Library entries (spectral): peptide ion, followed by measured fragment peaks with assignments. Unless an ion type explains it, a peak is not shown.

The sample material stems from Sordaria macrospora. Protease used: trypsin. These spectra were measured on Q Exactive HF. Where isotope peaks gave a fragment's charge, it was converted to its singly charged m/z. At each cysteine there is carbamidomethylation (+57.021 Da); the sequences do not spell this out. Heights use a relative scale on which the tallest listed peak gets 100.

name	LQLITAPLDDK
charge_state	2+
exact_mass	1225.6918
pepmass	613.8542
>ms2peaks
{872.467, 3} [y8]
{759.389, 5} [y7]
{587.303, 18} [y5]
{441.200, 3} [internal PLDD]
{377.168, 2} [y3]
{355.233, 12} [b3]
{262.140, 4} [y2]
{242.150, 37} [b2]
{225.123, 12} [b2-NH3]
{214.156, 3} [a2]
{147.113, 3} [y1]
{129.102, 4} [y1-H2O]
{101.071, 3} [Imm-Q]
{86.097, 100} [Imm-L/I]
$$$$
Conf.: 0.99

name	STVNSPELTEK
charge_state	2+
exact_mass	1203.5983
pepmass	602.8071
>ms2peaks
{1016.517, 7} [y9]
{917.459, 30} [y8]
{900.432, 4} [y8-NH3]
{803.410, 18} [y7]
{716.384, 43} [y6]
{490.291, 8} [y4]
{377.204, 15} [y3]
{301.151, 13} [internal VNS]
{283.141, 8} [internal VNS-H2O]
{276.157, 5} [y2]
{270.146, 47} [b3-H2O]
{258.145, 9} [y2-H2O]
{227.104, 5} [internal PE]
{214.120, 14} [internal VN]
{202.083, 7} [internal NS]
{201.124, 5} [internal TV]
{199.109, 4} [internal PE-CO]
{189.088, 57} [b2]
{186.125, 24} [internal VN-CO]
{173.129, 6} [internal TV-CO]
{171.077, 32} [b2-H2O]
{161.092, 46} [a2]
{147.113, 34} [y1]
{130.087, 21} [y1-NH3]
{129.103, 100} [y1-H2O]
{102.056, 16} [Imm-E]
{87.056, 9} [Imm-N]
{86.097, 46} [Imm-L/I]
{84.081, 49} [Imm-K-NH3]
$$$$
Conf.: 0.99

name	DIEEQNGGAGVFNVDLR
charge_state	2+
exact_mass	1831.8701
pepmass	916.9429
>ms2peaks
{1218.620, 23} [y12]
{1104.571, 26} [y11]
{1047.555, 5} [y10]
{990.533, 13} [y9]
{919.498, 51} [y8]
{763.408, 41} [y6]
{729.307, 3} [b6]
{616.349, 17} [y5]
{502.296, 9} [y4]
{487.201, 4} [b4]
{403.232, 23} [y3]
{358.162, 21} [b3]
{300.130, 3} [internal QNG]
{288.204, 100} [y2]
{259.093, 14} [internal EE]
{258.108, 5} [internal EQ]
{243.109, 4} [internal QN]
{241.083, 21} [internal EE-H2O]
{240.097, 8} [internal EQ-H2O]
{229.119, 39} [b2]
{201.124, 88} [a2]
{175.120, 23} [y1]
{129.066, 4} [internal GA]
$$$$
Conf.: 0.99